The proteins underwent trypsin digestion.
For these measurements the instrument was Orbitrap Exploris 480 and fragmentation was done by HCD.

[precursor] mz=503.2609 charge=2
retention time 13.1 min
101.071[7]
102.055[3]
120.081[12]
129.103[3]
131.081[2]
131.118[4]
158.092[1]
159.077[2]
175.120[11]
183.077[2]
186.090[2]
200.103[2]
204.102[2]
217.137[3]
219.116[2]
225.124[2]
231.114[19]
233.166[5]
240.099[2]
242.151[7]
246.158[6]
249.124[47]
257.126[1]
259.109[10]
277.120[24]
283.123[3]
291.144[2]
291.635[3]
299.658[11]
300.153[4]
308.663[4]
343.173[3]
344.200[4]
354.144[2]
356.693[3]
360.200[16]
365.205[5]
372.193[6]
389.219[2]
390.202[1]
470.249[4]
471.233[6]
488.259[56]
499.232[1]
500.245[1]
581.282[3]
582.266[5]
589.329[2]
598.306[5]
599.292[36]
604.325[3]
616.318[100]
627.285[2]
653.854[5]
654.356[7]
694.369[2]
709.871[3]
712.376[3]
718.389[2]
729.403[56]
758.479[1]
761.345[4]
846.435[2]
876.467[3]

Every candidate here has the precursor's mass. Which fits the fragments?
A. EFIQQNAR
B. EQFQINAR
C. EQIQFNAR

EFIQQNAR, labeled A.

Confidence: 99%
Peak assignments:
101.071 immonium Q
102.055 a1
120.081 immonium F
158.092 y1-NH3
175.120 y1
242.151 internal-IQ
246.158 y2
249.124 a2
257.126 internal-QQ
259.109 b2-H2O
277.120 b2
300.153 y5-NH3(2+)
308.663 y5(2+)
343.173 y3-NH3
356.693 y6-NH3(2+)
360.200 y3
365.205 y6(2+)
372.193 b3-H2O
389.219 internal-FIQ
390.202 b3
470.249 y4-H2O
471.233 y4-NH3
488.259 y4
599.292 y5-NH3
616.318 y5
712.376 y6-NH3
729.403 y6
876.467 y7